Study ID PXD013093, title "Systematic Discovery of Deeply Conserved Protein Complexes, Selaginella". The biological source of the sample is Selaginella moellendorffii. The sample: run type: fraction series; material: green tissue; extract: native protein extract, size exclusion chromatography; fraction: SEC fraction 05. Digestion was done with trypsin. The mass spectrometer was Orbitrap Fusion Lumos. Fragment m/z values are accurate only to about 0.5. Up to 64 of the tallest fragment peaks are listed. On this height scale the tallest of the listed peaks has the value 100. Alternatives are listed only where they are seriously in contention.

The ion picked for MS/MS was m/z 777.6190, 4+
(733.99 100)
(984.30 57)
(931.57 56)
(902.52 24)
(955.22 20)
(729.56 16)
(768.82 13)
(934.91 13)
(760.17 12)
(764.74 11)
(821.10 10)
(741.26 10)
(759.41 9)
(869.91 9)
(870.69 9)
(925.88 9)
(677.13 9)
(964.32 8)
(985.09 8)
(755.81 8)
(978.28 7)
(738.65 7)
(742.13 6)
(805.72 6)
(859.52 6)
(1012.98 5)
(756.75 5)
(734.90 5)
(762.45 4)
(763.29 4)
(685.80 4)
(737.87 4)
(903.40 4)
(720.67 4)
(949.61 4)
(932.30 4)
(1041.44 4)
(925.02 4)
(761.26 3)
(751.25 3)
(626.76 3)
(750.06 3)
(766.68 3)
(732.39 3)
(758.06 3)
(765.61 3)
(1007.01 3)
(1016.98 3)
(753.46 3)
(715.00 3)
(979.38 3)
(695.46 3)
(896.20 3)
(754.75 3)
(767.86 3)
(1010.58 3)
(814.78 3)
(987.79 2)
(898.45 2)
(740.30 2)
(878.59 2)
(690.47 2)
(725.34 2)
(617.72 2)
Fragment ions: {"y12++": 677.13, "y16++": 934.91, "y17++ +V": 984.30, "y21+++": 821.10, "y24+++ +SED": 931.57, "b9": 898.45}
Sequences that fit:
  ASSASEDIHENVEEEQTNVAVLHEVSQR (very high)
Mods: none
Monoisotopic mass: 3106.4439 Da
Precursor error: +1.0 ppm
Intensity explained: 26%
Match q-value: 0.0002
From protein: Uncharacterized protein (SELMODRAFT_446268, D8SPZ7)
Taxon: Selaginella moellendorffii
Measured neutral mass: 3106.447 Da